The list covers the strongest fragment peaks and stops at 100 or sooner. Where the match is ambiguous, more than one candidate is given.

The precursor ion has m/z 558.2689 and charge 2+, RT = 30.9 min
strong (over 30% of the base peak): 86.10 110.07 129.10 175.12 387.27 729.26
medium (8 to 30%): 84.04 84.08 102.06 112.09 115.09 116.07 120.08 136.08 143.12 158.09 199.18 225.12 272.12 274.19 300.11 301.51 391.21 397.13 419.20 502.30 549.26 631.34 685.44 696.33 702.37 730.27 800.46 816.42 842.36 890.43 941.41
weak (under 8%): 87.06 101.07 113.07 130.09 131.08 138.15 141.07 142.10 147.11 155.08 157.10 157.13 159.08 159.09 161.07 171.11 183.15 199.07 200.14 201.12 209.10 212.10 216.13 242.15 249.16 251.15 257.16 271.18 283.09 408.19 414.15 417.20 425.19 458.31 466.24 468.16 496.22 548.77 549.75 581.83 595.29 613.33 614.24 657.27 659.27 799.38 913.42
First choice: C[Pyro-carbamidomethyl]RNAEDLVR (75%)
Observed mass: 1114.523 Da
Explained peaks:
175.12 → y1
729.26 → b6
387.27 → y3
86.10 → imm L/I
158.09 → y1-NH3
502.30 → y4
816.42 → y7
300.11 → b2
112.09 → imm R-NH3
397.13 → b3-NH3
272.12 → a2
549.26 → parent-H2O++
84.04 → imm E-H2O
631.34 → y5
102.06 → imm E
274.19 → y2
941.41 → b8
468.16 → b4-NH3
913.42 → a8
614.24 → b5
257.16 → y2-NH3
613.33 → y5-H2O
549.75 → parent-NH3++
283.09 → b2-NH3
87.06 → imm N
414.15 → b3

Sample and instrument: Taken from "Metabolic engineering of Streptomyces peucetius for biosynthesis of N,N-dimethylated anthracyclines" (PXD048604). The sample originates from Streptomyces peucetius subsp. caesius. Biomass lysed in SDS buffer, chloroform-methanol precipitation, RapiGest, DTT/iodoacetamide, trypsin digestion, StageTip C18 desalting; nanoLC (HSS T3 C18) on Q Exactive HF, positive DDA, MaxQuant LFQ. The protein sample was treated with trypsin for digestion. Mass spectrometer: Q Exactive HF. Fragmentation method: HCD.